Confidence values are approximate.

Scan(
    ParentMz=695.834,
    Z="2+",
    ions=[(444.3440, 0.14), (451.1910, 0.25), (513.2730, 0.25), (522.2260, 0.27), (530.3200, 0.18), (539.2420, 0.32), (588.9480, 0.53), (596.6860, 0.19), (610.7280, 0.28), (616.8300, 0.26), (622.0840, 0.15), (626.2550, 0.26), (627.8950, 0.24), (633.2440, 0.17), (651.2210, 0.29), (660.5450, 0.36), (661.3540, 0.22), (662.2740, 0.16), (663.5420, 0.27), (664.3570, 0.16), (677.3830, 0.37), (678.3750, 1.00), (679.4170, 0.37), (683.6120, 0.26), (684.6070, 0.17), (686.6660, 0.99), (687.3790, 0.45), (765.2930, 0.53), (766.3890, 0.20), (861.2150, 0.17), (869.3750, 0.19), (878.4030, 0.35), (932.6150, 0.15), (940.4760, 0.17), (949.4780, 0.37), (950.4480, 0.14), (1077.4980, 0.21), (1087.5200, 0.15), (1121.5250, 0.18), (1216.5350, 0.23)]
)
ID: DVVQALNEAM[Oxidation]ER (prob. 99%)
Molecular formula: C56H95N17O22S | Theoretical neutral mass: 1389.6558 Da | Explained intensity: 28% | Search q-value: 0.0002 | Source protein: Phosphotransferase (KP509_23G007200, A0A8T2RWN8) | Taxon: Ceratopteris richardii
Marked peaks: 765.2930 y6; 949.4780 y8; 878.4030 y7; 539.2420 y9++; 522.2260 y4; 513.2730 b5; 451.1910 y3; 1216.5350 b11; 1077.4980 y9; 940.4760 b9; 633.2440 y5-H2O; 1087.5200 b10

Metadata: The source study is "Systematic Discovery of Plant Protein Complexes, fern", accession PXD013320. In terms of species, the sample is from Ceratopteris richardii. The proteins were cleaved with trypsin. Analysis was carried out on Orbitrap Fusion.